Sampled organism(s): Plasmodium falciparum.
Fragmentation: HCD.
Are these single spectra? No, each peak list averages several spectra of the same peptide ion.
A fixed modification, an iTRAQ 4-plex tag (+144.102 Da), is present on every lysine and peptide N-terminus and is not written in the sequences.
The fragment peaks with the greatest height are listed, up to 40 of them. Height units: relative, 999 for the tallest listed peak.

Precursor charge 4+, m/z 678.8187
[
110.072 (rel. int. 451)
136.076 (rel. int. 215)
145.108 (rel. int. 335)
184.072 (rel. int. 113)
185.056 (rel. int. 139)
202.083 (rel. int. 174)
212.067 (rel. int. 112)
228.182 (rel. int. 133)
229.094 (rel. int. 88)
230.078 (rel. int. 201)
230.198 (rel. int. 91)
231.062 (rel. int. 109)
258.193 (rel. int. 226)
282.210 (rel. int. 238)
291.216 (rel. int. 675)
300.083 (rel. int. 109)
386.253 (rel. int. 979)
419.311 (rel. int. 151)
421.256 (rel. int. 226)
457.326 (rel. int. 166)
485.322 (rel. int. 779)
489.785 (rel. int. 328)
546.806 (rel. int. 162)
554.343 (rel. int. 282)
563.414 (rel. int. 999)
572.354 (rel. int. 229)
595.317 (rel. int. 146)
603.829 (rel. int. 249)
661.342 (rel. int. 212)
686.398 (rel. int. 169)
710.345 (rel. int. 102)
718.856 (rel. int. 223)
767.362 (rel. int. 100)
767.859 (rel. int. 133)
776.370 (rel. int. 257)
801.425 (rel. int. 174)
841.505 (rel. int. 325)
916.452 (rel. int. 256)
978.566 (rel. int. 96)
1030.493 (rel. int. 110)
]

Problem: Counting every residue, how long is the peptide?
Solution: 19 residues.

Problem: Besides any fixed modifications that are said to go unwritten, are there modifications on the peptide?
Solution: None to report.

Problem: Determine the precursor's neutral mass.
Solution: Neutral mass = 4 × (m/z − 1.00728) = 2711.246 Da.

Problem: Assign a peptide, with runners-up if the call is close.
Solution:
* LQVSNDDNMDDDNNHYDKK: 0.99

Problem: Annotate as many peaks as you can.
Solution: 291.216 [y1], 563.414 [y2], 282.210 [y2++], 841.505 [y4], 421.256 [y4++], 978.566 [y5], 489.785 [y5++], 546.806 [y6++], 603.829 [y7++], 661.342 [y8++], 718.856 [y9++], 776.370 [y10++], 258.193 [b1], 386.253 [b2], 485.322 [b3], 572.354 [b4], 686.398 [b5], 801.425 [b6], 916.452 [b7], 1030.493 [b8], 595.317 [y7-NH3++], 710.345 [y9-NH3++], 767.362 [y10-H2O++], 767.859 [y10-NH3++], 554.343 [b4-H2O], 230.198 [a1], 457.326 [a3], 184.072 [SN-H2O internal], 202.083 [SN internal], 229.094 [NN internal], 230.078 [ND internal], 231.062 [DD internal], 110.072 [imm(H)], 136.076 [imm(Y)], 145.108 [cleaved tag]

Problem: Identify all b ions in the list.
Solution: b1, b2, b3, b4, b5, b6, b7 and b8.

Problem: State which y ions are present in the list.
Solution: y1, y2, y4, y5, y6, y7, y8, y9 and y10.

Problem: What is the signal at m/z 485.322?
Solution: That peak, m/z 485.322, is b3: the first 3 residues (LQV), charge 1+.